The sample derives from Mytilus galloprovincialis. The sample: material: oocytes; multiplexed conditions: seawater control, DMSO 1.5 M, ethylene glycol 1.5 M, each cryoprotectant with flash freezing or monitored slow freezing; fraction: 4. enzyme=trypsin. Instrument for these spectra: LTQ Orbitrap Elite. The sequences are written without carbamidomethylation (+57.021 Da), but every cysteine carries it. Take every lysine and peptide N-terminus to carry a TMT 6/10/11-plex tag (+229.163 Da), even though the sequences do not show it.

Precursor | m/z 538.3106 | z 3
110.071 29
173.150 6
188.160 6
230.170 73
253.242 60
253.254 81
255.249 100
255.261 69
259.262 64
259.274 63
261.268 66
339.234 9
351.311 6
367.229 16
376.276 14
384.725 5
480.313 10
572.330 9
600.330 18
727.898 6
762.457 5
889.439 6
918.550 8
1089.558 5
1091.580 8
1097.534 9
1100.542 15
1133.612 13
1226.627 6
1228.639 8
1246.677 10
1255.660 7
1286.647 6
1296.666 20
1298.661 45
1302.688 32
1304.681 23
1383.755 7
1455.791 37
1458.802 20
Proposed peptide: unassigned